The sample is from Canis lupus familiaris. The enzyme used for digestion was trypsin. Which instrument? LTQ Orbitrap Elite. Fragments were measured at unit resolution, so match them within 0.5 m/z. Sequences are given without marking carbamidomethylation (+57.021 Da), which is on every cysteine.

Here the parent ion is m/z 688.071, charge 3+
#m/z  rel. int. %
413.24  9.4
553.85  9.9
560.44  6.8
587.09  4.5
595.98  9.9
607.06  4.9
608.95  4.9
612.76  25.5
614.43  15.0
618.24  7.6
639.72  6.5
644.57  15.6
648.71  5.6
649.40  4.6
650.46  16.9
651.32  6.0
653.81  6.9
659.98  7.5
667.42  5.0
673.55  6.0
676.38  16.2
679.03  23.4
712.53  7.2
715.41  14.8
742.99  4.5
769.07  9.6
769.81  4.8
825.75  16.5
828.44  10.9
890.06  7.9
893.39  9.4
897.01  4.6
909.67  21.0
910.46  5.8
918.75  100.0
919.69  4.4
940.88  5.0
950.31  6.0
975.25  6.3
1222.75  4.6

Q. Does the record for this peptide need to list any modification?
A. No.

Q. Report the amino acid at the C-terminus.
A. Lysine (K).

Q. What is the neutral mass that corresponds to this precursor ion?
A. Subtract 1.00728 from the m/z and multiply the result by 3: 2061.191 Da.

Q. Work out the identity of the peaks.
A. 614.43 (y6), 715.41 (y7), 828.44 (y8), 712.53 (y13++), 769.07 (y14++), 825.75 (y15++), 890.06 (y16++), 918.75 (y17++), 612.76 (y17+++), 975.25 (y18++), 650.46 (y18+++), 413.24 (b4), 553.85 (b10++), 909.67 (y17-H2O++), 608.95 (b11-H2O++)

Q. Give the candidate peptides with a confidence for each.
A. LLGELLKDHSQLTPVLSAK
Posterior probability: 0.99
Lower-ranked matches: none found